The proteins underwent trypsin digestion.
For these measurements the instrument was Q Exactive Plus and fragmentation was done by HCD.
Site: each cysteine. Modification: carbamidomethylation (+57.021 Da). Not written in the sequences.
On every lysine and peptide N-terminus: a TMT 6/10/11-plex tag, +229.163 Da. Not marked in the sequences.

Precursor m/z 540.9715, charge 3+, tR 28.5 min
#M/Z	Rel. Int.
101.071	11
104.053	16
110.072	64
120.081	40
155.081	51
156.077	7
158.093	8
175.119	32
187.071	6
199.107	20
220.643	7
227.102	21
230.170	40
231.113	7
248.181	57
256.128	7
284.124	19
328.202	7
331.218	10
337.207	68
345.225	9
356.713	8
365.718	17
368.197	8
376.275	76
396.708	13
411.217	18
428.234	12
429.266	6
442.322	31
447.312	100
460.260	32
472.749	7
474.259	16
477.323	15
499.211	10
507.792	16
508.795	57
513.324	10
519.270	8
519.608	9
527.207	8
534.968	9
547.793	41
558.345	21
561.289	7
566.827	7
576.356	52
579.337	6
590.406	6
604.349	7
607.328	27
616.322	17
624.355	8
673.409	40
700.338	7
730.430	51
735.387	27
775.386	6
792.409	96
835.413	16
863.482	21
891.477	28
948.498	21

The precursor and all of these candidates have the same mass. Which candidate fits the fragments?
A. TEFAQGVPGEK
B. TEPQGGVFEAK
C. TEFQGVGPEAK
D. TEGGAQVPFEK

Best fit: C
Series b and y, matched ions: 5 for A, 5 for B, 15 for C and 3 for D.

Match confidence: 0.99
Interpreted peaks:
* 101.071 = immonium Q
* 120.081 = immonium F
* 155.081 = internal-GP
* 199.107 = internal-PE-CO
* 227.102 = internal-PE
* 230.170 = intact tag
* 284.124 = internal-GPE
* 328.202 = y4-H2O 2+
* 331.218 = b1
* 337.207 = y4 2+
* 356.713 = y5-H2O 2+
* 365.718 = y5 2+
* 376.275 = y1
* 447.312 = y2
* 460.260 = b2
* 507.792 = y8 2+
* 534.968 = prec-H2O 3+
* 558.345 = y3-H2O
* 576.356 = y3
* 579.337 = a3
* 607.328 = b3
* 673.409 = y4
* 730.430 = y5
* 735.387 = b4
* 775.386 = b5-NH3
* 792.409 = b5
* 863.482 = a6
* 891.477 = b6
* 948.498 = b7